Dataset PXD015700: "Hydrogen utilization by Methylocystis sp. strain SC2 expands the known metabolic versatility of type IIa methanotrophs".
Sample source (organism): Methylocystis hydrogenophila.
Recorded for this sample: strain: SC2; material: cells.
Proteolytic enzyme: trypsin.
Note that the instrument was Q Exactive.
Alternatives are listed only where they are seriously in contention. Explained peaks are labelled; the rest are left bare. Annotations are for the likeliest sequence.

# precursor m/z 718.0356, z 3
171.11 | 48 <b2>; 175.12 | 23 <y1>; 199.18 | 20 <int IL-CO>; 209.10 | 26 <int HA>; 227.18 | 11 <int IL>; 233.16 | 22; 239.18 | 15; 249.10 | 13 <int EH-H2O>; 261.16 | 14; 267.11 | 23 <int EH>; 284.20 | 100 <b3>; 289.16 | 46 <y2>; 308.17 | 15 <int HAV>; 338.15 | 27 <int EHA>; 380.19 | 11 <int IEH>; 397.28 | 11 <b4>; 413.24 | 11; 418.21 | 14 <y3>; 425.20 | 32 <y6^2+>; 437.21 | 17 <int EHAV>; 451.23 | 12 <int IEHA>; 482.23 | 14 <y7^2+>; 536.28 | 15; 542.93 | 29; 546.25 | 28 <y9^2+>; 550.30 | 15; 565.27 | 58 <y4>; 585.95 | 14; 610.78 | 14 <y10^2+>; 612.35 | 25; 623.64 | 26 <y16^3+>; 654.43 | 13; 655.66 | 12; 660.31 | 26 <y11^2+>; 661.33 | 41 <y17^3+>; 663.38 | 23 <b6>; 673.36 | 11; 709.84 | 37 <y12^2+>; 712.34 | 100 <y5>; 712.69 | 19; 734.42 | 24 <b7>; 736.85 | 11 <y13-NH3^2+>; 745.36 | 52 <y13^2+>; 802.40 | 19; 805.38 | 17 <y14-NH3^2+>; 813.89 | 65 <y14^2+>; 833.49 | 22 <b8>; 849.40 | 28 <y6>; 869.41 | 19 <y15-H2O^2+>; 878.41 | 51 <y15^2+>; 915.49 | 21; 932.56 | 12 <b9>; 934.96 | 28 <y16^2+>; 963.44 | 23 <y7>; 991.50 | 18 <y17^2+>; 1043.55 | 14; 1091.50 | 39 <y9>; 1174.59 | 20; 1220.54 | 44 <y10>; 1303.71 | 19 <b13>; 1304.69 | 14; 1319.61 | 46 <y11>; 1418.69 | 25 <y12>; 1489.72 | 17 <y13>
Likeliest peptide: GILIEHAVVEGANHFFENR
How sure: 99%
PTMs: none; Chemical formula: C97H146N28O28; Monoisotopic mass: 2151.0861 Da; Precursor error: -0.5 ppm; Bond coverage: 16 of 18; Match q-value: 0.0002; Protein match: Alpha/beta fold hydrolase (EHO51_06750, A0A3G8M483); Location: 177-195; Measured neutral mass: 2151.085 Da; Residues whose order the peaks leave open: G1-I2, G11-A12